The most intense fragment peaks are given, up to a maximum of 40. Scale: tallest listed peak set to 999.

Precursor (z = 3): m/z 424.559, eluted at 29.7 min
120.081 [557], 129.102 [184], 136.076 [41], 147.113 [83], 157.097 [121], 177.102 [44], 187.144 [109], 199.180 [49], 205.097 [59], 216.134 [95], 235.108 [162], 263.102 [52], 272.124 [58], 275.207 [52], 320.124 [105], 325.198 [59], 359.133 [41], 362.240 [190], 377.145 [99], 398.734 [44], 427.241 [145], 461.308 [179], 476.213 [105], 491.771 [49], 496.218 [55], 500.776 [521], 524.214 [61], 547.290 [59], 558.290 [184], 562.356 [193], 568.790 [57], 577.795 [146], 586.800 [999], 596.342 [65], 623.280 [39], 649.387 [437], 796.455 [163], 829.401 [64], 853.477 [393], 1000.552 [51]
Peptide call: VGDFGFSTVSKK
Match probability: 99%
Could also be: none found
Modified residues: none | Elemental formula: C58H90N14O18 | Calculated monoisotopic mass: 1270.6558 Da | Intensity explained: 90% | Bond coverage: 11 of 11 | Observed mass: 1270.655 Da
Peaks accounted for:
120.081 [557] "imm(F)", 129.102 [184] "a2", 136.076 [41] "?", 147.113 [83] "y1", 157.097 [121] "b2", 177.102 [44] "int FG-CO", 187.144 [109] "?", 199.180 [49] "?", 205.097 [59] "int FG", 216.134 [95] "int SK", 235.108 [162] "int FS", 263.102 [52] "int DF", 272.124 [58] "b3", 275.207 [52] "y2", 320.124 [105] "int GDF", 325.198 [59] "y6^2", 359.133 [41] "?", 362.240 [190] "y3", 377.145 [99] "int GDFG", 398.734 [44] "y7^2", 427.241 [145] "y8^2", 461.308 [179] "y4", 476.213 [105] "b5", 491.771 [49] "y9-H2O^2", 496.218 [55] "?", 500.776 [521] "y9^2", 524.214 [61] "?", 547.290 [59] "?", 558.290 [184] "y10^2", 562.356 [193] "y5", 568.790 [57] "?", 577.795 [146] "y11-H2O^2", 586.800 [999] "y11^2", 596.342 [65] "?", 623.280 [39] "b6", 649.387 [437] "y6", 796.455 [163] "y7", 829.401 [64] "?", 853.477 [393] "y8", 1000.552 [51] "y9"

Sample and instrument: Conditions of this sample: run type: standard. Peptides were fragmented with HCD. The peptides are synthetic standards.